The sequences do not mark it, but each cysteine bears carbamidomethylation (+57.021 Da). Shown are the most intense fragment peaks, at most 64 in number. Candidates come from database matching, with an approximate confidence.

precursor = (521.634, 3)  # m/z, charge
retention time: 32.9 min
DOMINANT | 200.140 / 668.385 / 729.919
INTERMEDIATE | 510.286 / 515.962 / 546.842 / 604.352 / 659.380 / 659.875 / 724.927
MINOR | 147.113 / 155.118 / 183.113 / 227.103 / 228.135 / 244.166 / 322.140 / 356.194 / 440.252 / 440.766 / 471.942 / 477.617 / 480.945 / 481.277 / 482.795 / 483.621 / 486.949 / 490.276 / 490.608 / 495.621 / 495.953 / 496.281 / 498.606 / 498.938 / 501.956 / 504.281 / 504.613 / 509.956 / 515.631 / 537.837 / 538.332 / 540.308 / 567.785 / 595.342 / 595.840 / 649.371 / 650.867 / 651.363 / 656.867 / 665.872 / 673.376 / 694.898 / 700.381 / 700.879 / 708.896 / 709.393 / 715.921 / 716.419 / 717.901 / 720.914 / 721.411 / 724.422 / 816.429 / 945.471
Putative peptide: NLQDLVRGIRNHK (99%)
Calculated monoisotopic mass: 1561.8801 Da; Matched intensity: 60%; Cleavages seen: 7 of 12; Observed mass: 1561.880 Da; Order not fixed by the main ion series: L5-V6, G8-H12
Explained peaks:
147.113  y(1)+
200.140  a(2)+
228.135  b(2)+
356.194  b(3)+
440.766  y(7)++
483.621  y(12)+++
515.631  p-H2O+++
515.962  p-NH3+++
538.332  y(9)-NH3++
546.842  y(9)++
595.840  y(10)-NH3++
604.352  y(10)++
659.380  y(11)-H2O++
659.875  y(11)-NH3++
668.385  y(11)++
700.381  b(12)-NH3++
700.879  b(12)-NH3++ M+1
708.896  b(12)++
709.393  b(12)++ M+1
715.921  y(12)-H2O++
716.419  y(12)-NH3++
724.422  y(6)+
724.927  y(12)++

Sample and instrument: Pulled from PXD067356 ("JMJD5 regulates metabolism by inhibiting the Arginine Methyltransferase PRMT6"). The study covers Homo sapiens and Mus musculus. The digest was prepared with trypsin. MS2 spectra: HCD, acquired on Orbitrap Fusion Lumos.